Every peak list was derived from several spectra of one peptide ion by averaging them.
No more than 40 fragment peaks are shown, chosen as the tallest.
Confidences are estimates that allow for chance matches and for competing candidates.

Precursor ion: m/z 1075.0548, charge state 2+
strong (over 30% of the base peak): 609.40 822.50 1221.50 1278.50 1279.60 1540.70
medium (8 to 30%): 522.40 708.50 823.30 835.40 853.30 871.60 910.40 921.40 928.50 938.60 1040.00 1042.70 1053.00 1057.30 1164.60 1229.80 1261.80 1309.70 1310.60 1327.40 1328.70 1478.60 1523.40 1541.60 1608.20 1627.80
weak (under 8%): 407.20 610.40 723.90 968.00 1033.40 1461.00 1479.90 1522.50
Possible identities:
#1 SLVEIESLGGNEVNVSDFLK, 0.99
Modified residues: none
Formula: C94H153N23O34
Monoisotopic mass: 2148.0950 Da
Cleavages seen: 10 of 19
Species: Schizosaccharomyces pombe
What each peak is: y3+ = 407.20, y4+ = 522.40, y5+ = 609.40, y6+ = 708.50, y7+ = 822.50, y8+ = 921.40, y10+ = 1164.60, y11+ = 1221.50, y12+ = 1278.50, y14+ = 1478.60, b8+ = 871.60, b9+ = 928.50, b15+ = 1540.70, b16+ = 1627.80, y9-NH3+ = 1033.40, b8-H2O+ = 853.30, b9-H2O+ = 910.40, b13-H2O+ = 1309.70, y5+ 13C = 610.40, y12+ 13C = 1279.60, b15+ 13C = 1541.60

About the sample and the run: Species of origin: Schizosaccharomyces pombe. Acquired with CID fragmentation. Expect fragment mass errors of up to 0.5 m/z.